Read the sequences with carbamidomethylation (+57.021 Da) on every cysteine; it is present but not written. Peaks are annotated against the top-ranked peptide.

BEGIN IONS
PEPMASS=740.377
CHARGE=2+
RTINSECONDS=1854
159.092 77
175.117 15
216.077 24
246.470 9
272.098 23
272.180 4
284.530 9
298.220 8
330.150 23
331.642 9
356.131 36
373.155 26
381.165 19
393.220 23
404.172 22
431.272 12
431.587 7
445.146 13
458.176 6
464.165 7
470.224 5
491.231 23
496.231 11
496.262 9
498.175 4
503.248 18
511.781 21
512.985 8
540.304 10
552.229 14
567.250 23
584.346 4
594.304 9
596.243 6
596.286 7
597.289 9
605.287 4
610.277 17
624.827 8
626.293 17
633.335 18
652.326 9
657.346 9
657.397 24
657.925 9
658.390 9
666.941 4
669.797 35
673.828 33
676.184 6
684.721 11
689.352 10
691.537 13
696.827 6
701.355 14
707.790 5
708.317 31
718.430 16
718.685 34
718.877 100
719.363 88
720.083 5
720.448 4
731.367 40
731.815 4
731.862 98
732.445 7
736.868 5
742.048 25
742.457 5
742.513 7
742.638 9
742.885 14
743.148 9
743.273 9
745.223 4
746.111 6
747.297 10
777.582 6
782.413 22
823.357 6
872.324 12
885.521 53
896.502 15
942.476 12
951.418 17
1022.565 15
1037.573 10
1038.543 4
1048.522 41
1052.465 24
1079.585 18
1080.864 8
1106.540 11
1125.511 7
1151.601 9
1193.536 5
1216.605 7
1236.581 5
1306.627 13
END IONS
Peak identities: 175.12 -> y1 +R | 657.40 -> y6 | 885.52 -> y8 +LD | 1022.57 -> y9 +H | 511.78 -> y9(2+) | 1079.59 -> y10 +G | 540.30 -> y10(2+) | 633.34 -> y11(2+) +W | 458.18 -> b4 | 708.32 -> b6 +HL | 823.36 -> b7 +D | 951.42 -> b8 +Q | 624.83 -> y11-NH3(2+) | 373.16 -> a3 | 731.37 -> prec-H2O(2+) | 731.86 -> prec-NH3(2+) | 381.17 -> int. WGH | 159.09 -> imm. W
ID: [+43.0058]-GNWGHLDQVAALR
Confidence in the match: 80%
Other possibilities: something else - 20%

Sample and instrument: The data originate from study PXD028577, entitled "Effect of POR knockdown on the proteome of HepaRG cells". The sample was obtained from Homo sapiens. Recorded for this sample: strain: HepaRG; material: differentiated HepaRG cells. Proteins were digested with trypsin. Mass spectrometer: 6550 iFunnel Q-TOF LC/MS.